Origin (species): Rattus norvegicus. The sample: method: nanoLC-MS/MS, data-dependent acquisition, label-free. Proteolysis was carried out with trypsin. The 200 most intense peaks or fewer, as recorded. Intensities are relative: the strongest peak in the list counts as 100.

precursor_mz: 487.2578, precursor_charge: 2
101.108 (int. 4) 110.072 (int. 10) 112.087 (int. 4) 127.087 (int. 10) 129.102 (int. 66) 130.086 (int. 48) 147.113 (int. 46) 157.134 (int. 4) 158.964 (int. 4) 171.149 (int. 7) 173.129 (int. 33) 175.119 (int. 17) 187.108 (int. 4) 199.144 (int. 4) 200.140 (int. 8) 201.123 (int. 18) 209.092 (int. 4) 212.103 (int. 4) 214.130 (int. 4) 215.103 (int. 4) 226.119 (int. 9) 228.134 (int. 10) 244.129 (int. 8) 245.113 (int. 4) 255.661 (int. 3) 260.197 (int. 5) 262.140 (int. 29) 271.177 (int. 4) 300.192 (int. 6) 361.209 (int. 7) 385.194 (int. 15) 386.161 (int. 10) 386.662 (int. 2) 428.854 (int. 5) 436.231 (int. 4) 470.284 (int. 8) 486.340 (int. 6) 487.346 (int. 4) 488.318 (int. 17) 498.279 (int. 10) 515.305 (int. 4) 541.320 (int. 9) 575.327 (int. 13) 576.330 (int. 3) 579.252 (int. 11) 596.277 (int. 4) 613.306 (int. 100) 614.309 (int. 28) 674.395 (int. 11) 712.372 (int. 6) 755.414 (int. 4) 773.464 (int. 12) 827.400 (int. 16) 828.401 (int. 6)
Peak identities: 147.113 y1 | 262.140 y2 | 361.209 y3 | 214.130 b1 | 385.194 b3 | 498.279 b4 | 613.306 b5 | 712.372 b6 | 827.400 b7 | 129.102 y1-18 | 130.086 y1-17 | 244.129 y2-18 | 245.113 y2-17 | 596.277 b5-17 | 470.284 a4 | 187.108 int DV-28 | 200.140 int NL-28 | 215.103 int DV | 228.134 int NL | 101.108 immonium K | 112.087 immonium R-17 | 614.309 b5 isotope | 828.401 b7 isotope
Top candidate: [Carbamidomethyl]-RGNLDVDK
Match confidence: 70%
Close rivals: another sequence or form, 30%
Precursor neutral mass: 972.501 Da